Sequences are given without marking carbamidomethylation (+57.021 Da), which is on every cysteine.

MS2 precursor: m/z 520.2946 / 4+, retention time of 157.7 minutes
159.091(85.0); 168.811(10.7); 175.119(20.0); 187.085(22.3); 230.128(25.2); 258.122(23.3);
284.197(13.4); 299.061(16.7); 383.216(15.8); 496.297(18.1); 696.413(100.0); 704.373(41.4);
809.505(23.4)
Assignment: EKDGIWAVLAWLSIIAHR, 0.90
Modifications: none
Chemical formula: C98H152N26O24
Monoisotopic mass: 2077.1473 Da
Error: +1.0 ppm
Matched intensity: 78%
Backbone bonds with an ion: 5 of 17
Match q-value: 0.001
Measured neutral mass: 2077.149 Da
What each peak is: 159.091: imm(W); 175.119: y(1)+; 230.128: WA-CO internal; 258.122: WA internal; 284.197: AVL internal; 383.216: y(3)+; 496.297: y(4)+; 696.413: y(6)+; 809.505: y(7)+

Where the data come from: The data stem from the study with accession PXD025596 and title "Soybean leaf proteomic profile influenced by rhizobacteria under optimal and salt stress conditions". The sample originates from Glycine max. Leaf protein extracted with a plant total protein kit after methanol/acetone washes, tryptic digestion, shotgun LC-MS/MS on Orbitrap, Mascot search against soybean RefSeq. Sample details: material: leaf; setting: growth chamber, vermiculite; time: 28 days after planting. The proteins were cleaved with trypsin. These spectra were measured on Q Exactive HF.